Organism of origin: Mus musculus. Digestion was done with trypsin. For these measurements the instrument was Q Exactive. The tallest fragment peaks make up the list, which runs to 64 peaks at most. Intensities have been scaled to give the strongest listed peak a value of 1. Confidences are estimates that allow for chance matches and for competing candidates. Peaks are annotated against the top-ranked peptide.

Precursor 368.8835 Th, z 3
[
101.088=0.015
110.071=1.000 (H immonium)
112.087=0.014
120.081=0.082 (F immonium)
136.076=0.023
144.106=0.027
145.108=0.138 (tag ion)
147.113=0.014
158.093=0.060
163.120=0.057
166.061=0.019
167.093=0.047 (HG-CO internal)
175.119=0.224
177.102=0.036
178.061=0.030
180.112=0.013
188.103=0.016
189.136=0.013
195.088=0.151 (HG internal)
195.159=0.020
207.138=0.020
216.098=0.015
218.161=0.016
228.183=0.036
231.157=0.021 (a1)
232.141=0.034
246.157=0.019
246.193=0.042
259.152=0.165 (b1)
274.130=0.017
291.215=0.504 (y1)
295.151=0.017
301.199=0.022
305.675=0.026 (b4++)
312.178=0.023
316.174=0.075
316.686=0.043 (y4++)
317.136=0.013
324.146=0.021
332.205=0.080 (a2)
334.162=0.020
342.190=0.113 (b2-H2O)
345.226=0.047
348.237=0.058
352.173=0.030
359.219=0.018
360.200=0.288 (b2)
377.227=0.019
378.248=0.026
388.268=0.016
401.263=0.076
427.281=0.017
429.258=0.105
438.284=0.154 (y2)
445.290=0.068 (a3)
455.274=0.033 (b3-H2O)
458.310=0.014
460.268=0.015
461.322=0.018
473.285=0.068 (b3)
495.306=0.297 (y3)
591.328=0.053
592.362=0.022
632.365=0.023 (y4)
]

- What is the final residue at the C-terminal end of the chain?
  Residue: lysine (K).

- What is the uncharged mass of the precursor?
  (m/z − 1.00728) × 3 = 1103.629 Da.

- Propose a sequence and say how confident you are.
  (itraq4)-NTIHGFK(itraq4) (secure)

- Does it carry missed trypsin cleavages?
  Missed cleavages: none.

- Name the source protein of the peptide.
  Heat shock 70 kDa protein 4L (Hspa4l, P48722), residues 62 to 68.